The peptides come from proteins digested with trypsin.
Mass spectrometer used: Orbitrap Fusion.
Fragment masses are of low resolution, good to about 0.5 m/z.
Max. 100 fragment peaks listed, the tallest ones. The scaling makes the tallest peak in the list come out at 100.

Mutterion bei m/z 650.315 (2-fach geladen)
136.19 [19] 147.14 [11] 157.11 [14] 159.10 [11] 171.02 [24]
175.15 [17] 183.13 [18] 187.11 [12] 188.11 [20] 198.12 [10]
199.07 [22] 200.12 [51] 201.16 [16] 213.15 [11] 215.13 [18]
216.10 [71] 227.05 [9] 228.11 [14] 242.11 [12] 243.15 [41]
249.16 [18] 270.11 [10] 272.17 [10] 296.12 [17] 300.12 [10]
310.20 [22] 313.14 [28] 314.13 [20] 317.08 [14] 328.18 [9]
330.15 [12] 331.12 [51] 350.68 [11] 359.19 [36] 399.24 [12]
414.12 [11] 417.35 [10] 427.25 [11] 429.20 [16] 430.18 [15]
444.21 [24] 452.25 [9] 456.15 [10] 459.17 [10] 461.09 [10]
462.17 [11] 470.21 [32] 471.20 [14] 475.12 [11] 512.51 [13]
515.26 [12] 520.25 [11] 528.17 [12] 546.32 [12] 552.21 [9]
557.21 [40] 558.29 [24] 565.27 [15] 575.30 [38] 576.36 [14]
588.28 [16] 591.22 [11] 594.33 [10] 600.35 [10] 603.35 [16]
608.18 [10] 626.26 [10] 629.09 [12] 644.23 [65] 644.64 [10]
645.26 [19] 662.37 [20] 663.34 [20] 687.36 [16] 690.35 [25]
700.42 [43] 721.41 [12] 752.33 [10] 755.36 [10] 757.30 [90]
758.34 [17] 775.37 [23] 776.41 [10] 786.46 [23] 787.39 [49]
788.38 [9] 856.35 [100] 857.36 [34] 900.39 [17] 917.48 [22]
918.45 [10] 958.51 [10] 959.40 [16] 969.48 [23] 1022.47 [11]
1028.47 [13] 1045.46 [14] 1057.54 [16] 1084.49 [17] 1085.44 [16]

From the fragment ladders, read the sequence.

For precursor m/z 650.315 and charge 2+: neutral mass 1298.615 Da.

Reading from the C-terminal end, the y series starts at water plus a proton (19.018):
y1 147.14: +128.12 = K/Q
y2 310.20: +163.06 = Y
y3 470.21: +160.01 = C(+57.02)
y4 557.21: +87.00 = S
y5 644.23: +87.02 = S
y6 757.30: +113.07 = L/I
y7 856.35: +99.05 = V
y8 969.48: +113.13 = L/I
y9 1084.49: +115.01 = D
Step from the final y ion to the whole peptide (MH+): 215.13 = a gap (could be K/Q + S, or N + T, in either order)

From the N-terminus, the b series, with one proton (1.007) as its origin:
b2 216.10: +215.09 = a gap (could be K/Q + S, or N + T, in either order)
b3 331.12: +115.02 = D
b4 444.21: +113.09 = L/I

Reading, N- to C-terminus: [215.09 Da]DLVLSSC[Carbamidomethyl]Y(K/Q) (unresolved stretches are given as masses). L is written for L/I.

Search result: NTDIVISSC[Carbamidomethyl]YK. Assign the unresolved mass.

215.09 = NT (calculated 215.091)
The whole peptide comes to 1298.618 Da, against 1298.615 measured.

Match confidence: 99%
Assigned peaks: 136.19 -> imm Y, 147.14 -> y1, 188.11 -> a2, 198.12 -> b2-H2O, 199.07 -> b2-NH3, 216.10 -> b2, 310.20 -> y2, 313.14 -> b3-H2O, 331.12 -> b3, 427.25 -> b4-NH3, 444.21 -> b4, 470.21 -> y3, 471.20 -> y3 M+1, 557.21 -> y4, 626.26 -> y5-H2O, 644.23 -> y5, 757.30 -> y6, 758.34 -> y6 M+1, 856.35 -> y7, 857.36 -> y7 M+1, 969.48 -> y8, 1084.49 -> y9